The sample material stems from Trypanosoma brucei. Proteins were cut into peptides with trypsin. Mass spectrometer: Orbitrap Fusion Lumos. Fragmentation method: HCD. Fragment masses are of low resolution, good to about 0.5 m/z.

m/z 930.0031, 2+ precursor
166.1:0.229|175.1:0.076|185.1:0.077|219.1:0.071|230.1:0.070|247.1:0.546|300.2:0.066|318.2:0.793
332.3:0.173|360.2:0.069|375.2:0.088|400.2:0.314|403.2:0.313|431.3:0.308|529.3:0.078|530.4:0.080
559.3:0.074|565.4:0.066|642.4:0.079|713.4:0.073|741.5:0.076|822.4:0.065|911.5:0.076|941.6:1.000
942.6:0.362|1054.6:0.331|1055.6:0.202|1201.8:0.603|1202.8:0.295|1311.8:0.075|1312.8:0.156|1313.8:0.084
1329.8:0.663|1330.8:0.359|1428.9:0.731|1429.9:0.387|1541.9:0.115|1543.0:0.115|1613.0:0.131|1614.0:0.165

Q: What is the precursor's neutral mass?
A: 1857.992 Da, obtained as 2 × (m/z − 1.00728).

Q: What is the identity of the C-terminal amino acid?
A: R, arginine.

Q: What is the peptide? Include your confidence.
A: VM[Oxidation]AIVQFLPMALEGPAR
Reliability: 99%
Other possibilities: none

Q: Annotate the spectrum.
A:
| m/z | ion |
|---|---|
| 175.1 | y1+ |
| 219.1 | a2+ |
| 230.1 | b2-NH3+ |
| 247.1 | b2+ |
| 300.2 | b3-H2O+ |
| 318.2 | b3+ |
| 400.2 | y4+ |
| 403.2 | a4+ |
| 431.3 | b4+ |
| 529.3 | y5+ |
| 530.4 | b5+ |
| 642.4 | y6+ |
| 713.4 | y7+ |
| 941.6 | y9+ |
| 942.6 | y9+ isotope |
| 1054.6 | y10+ |
| 1055.6 | y10+ isotope |
| 1201.8 | y11+ |
| 1202.8 | y11+ isotope |
| 1311.8 | y12-H2O+ |
| 1312.8 | b12-H2O+ or y12-NH3+ |
| 1329.8 | y12+ |
| 1428.9 | y13+ |
| 1429.9 | y13+ isotope |
| 1541.9 | y14+ |
| 1543.0 | y14+ isotope |
| 1613.0 | y15+ |
| 1614.0 | b15+ |

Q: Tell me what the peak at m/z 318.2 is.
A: The signal at m/z 318.2 corresponds to b3+, namely the first 3 residues (VMA), charge 1+.

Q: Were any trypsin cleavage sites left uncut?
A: There are none.